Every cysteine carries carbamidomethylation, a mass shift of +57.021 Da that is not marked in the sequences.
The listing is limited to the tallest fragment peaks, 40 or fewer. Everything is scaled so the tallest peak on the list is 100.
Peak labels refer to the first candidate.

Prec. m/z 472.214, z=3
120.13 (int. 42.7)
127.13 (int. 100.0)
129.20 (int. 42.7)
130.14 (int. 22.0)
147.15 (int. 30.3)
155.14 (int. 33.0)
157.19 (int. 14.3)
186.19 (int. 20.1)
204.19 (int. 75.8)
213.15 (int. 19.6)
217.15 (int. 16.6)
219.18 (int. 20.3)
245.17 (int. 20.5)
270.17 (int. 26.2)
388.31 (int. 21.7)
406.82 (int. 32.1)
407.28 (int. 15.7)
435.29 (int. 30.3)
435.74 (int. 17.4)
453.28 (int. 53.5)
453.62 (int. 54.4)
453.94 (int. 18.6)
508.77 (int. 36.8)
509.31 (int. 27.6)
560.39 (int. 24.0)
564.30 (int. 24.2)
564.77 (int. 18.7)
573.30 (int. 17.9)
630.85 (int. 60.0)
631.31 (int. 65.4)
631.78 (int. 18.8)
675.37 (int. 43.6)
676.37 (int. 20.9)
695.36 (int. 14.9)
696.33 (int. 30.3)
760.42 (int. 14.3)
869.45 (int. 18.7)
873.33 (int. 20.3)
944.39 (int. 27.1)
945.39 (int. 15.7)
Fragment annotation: 147.15 is y1, 204.19 is y2, 388.31 is y4, 560.39 is y6, 675.37 is y7, 406.82 is y8^2+, 869.45 is y9, 435.29 is y9^2+, 508.77 is y10^2+, 573.30 is y11^2+, 630.85 is y12^2+, 453.62 is y13^3+, 155.14 is b2, 270.17 is b3, 129.20 is y1-H2O, 186.19 is y2-H2O, 564.30 is y11-H2O^2+, 127.13 is a2, 120.13 is imm F, 676.37 is y7 iso1
Possible peptides:
1) GPDEFGHDGDAIGK	firm
PTMs: none
Molecular formula: C60H87N17O23
Source protein: Phosphoglycerate mutase (Nmar_0537, A9A220)
Residues: 322-335
Organism: Nitrosopumilus maritimus
Precursor neutral mass: 1413.620 Da

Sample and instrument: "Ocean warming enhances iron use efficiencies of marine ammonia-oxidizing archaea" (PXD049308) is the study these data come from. Organism(s): Nitrosopumilus maritimus SCM1. Recorded for this sample: strain: SCM1; material: whole cells; medium: trace metal clean medium with 1 mM ammonia. Protein cleavage by trypsin. Acquisition instrument: Orbitrap Fusion. MS2 resolution: low (0.5 m/z tolerance).